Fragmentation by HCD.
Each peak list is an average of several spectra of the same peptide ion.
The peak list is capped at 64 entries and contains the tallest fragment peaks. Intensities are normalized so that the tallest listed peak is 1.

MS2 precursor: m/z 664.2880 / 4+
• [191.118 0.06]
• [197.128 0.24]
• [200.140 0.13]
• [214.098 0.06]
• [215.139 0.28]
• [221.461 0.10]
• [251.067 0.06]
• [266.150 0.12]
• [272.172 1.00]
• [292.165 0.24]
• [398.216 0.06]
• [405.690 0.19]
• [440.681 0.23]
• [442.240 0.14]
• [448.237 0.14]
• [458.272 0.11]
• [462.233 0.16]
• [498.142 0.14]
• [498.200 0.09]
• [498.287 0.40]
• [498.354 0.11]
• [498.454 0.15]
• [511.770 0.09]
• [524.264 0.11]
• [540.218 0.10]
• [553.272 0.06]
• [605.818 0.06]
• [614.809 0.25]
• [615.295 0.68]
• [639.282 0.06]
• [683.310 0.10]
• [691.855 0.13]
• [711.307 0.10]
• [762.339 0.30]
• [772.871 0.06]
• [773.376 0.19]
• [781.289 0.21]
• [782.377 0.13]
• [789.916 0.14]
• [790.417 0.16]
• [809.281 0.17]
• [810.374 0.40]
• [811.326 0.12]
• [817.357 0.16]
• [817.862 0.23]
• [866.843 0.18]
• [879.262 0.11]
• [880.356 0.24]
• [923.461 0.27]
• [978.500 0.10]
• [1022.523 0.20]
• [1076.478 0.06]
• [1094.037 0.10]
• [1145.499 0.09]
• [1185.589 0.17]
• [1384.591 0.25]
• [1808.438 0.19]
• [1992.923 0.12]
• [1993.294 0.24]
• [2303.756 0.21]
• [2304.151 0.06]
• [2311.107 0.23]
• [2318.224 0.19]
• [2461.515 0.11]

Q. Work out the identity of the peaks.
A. b2 (200.140) | y2 (272.172) | b8++ (405.690) | y8-H3PO4++ (440.681) | y4-H3PO4 (442.240) | b9++ (462.233) | b10++ (511.770) | y4 (540.218) | b5 (553.272) | b13-H3PO4++ (691.855) | y7-H3PO4 (781.289) | a8 (782.377) | b15-H3PO4++ (789.916) | b15-H3PO4++ M+1 (790.417) | b8 (810.374) | y14-H3PO4++ (817.357) | y14-H3PO4++ M+1 (817.862) | y7 (879.262) | y8-H3PO4 (880.356) | b9 (923.461) | b10 (1022.523) | y10-H3PO4 (1076.478) | b11 (1185.589)

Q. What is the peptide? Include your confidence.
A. AKTDHGAEIVYKS(ph)PVVS(ph)GDTS(ph)PR
Estimated confidence: fairly confident, 90%
Other candidates: AKTDHGAEIVYKS(ph)PVVS(ph)GDT(ph)SPR, doubtful, 5%
The site of the modification is ambiguous.

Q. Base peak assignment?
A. The peak at m/z 272.172 belongs to y2, i.e. the last 2 residues (PR), charge 1+.